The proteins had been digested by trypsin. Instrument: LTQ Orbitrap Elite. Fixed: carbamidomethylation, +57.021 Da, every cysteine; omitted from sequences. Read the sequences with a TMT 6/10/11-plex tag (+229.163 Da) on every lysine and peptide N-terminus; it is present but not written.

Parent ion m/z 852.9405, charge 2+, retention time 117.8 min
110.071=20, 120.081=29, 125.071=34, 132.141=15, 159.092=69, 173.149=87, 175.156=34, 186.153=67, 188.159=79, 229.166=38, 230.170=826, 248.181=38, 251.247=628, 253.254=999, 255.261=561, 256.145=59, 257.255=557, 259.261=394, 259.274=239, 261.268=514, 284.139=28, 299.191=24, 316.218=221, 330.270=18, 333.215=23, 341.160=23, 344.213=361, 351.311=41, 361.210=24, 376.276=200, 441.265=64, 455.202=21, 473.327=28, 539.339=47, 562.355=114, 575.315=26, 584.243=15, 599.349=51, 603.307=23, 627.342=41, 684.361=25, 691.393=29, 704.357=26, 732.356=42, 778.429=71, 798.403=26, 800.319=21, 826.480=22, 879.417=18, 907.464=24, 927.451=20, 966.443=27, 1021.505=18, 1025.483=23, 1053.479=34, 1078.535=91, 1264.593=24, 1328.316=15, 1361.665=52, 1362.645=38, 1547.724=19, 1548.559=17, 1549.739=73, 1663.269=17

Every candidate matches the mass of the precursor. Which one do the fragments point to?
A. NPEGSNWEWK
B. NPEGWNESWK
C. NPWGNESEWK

Pick C, NPWGNESEWK.

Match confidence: 0.99
Peaks accounted for:
376.276 y1
562.355 y2
691.393 y3
778.429 y4
907.464 y5
1021.505 y6
1078.535 y7
1361.665 y9
344.213 b1
441.265 b2
627.342 b3
684.361 b4
798.403 b5
927.451 b6
316.218 a1
599.349 a3
341.160 int. PWG
455.202 int. PWGN
584.243 int. PWGNE
159.092 imm W
230.170 cleaved tag